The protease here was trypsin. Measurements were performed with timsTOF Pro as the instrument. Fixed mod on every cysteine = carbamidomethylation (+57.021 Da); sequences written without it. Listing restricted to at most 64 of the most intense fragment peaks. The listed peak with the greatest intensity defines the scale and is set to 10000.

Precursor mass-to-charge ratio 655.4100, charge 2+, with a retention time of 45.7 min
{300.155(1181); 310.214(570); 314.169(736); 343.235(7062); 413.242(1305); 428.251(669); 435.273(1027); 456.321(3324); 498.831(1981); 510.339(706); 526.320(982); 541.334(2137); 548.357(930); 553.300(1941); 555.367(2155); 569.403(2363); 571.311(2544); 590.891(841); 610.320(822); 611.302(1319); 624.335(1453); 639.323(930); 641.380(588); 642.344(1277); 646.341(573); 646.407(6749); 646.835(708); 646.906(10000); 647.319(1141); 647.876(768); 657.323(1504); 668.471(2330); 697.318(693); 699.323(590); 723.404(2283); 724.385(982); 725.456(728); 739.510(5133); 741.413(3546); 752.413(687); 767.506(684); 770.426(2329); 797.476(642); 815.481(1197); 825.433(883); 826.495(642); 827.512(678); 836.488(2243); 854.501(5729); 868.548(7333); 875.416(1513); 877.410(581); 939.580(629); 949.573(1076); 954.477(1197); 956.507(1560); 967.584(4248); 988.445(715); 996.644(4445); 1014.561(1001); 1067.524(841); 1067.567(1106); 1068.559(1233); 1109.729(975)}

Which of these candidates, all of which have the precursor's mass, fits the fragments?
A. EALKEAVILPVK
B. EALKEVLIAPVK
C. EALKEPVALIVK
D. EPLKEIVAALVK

Best fit: A
The b and y ion matches total 17 for A, 11 for B, 9 for C and 1 for D.

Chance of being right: 99%
Fragment annotation:
  646.906 parent-NH3++
  868.548 y8
  343.235 y3
  646.407 parent-H2O++
  854.501 b8
  739.510 y7
  996.644 y9
  967.584 b9
  741.413 b7
  456.321 y4
  571.311 b5
  569.403 y5
  668.471 y6
  723.404 b7-H2O
  836.488 b8-H2O
  555.367 y10++
  498.831 y9++
  553.300 b5-H2O
  624.335 b6-H2O
  413.242 EAVI internal
  642.344 b6
  300.155 EAV internal
  949.573 b9-H2O
  724.385 b7-NH3
  1109.729 y10
  590.891 y11++
  314.169 b3
  428.251 KEAV internal
  310.214 LPV internal